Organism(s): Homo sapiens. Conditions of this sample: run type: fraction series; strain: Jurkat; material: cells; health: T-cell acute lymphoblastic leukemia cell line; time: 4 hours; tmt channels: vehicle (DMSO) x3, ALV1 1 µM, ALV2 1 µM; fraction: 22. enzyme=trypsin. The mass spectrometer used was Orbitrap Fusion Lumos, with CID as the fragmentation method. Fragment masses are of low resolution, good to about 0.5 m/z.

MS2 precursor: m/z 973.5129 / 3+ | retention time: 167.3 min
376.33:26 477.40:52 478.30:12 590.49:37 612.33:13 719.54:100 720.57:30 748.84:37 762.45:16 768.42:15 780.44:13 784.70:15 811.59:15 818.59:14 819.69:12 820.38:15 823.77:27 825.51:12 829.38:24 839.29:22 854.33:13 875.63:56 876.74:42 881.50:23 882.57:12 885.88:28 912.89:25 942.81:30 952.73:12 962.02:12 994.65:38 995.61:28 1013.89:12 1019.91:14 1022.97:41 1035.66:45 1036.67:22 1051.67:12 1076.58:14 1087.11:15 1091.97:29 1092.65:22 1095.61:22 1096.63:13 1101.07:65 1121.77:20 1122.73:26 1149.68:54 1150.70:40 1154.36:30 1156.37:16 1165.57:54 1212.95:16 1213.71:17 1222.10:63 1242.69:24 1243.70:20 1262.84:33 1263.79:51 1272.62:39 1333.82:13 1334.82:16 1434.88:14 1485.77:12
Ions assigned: y1 = 376.33, y2 = 477.40, y3 = 590.49, y4 = 719.54, y5 = 818.59, y6 = 875.63, y7 = 1035.66, y8 = 1149.68, y9 = 1262.84, y10 = 1333.82, y11 = 1434.88, y14^2+ = 839.29, y15^2+ = 912.89, y17^2+ = 1019.91, y18^2+ = 1076.58, y20^2+ = 1154.36, b5 = 612.33, b7 = 768.42, b8 = 881.50, b9 = 994.65, b10 = 1095.61, b11 = 1242.69, b17^2+ = 885.88, b18^2+ = 942.81, b19^2+ = 1022.97, b23^2+ = 1222.10, b24^2+ = 1272.62, b15-H2O^2+ = 784.70, b22-H2O^2+ = 1156.37, y2 13C = 478.30, y4 13C = 720.57, b8 13C = 882.57, b9 13C = 995.61, y7 13C = 1036.67, b10 13C = 1096.63, y8 13C = 1150.70, b11 13C = 1243.70
Best match: NERPDGVLLTFGGQTALNC(cam)GVELTK(tmt) - 99%
Modifications: carbamidomethylation on C19 and a TMT 6/10/11-plex tag on K25; Elemental formula: C123[13C]4H209N34[15N]O41S; Calculated mass: 2917.5170 Da; Intensity explained: 64%; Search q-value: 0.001; Source protein: Multifunctional protein CAD (CAD, P27708); Protein positions: 466-490; Neutral mass: 2917.517 Da